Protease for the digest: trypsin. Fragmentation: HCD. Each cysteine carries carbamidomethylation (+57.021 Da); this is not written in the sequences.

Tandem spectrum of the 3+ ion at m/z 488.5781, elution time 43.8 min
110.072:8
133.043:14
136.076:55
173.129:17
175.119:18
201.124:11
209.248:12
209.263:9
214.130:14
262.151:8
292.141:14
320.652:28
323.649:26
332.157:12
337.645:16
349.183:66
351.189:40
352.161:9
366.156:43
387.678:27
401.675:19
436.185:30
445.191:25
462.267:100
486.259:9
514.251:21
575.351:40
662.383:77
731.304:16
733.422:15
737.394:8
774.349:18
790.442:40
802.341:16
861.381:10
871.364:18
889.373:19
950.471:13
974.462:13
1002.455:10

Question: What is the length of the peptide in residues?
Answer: 13 residues.

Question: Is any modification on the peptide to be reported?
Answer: No, nothing to report.

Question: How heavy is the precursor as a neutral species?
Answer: That works out to 1462.712 Da: (m/z − 1.00728) × 3.

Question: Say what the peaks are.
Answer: 175.12 is y1, 262.15 is y2, 349.18 is y3, 462.27 is y4, 575.35 is y5, 662.38 is y6, 733.42 is y7, 790.44 is y8, 950.47 is y9, 214.13 is b2, 351.19 is b3, 514.25 is b4, 337.65 is b5^2, 731.30 is b6, 366.16 is b6^2, 802.34 is b7, 401.68 is b7^2, 889.37 is b8, 445.19 is b8^2, 1002.46 is b9, 332.16 is y3-NH3, 871.36 is b8-H2O, 436.19 is b8-H2O^2, 486.26 is a4, 774.35 is a7, 861.38 is a8, 974.46 is a9, 173.13 is internal SL-CO, 201.12 is internal SL, 110.07 is H immonium, 133.04 is C(cam) immonium, 136.08 is Y immonium

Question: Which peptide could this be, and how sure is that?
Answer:
1) GRHYCGASLISSR (confidence 99%)

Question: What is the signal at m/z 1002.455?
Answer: Peak m/z 1002.455 -> b9: the first 9 residues (GRHYCGASL), charge 1+.

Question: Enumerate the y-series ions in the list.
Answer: y1, y2, y3, y4, y5, y6, y7, y8 and y9.

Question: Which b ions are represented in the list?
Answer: b2, b3, b4, b5, b6, b7, b8 and b9.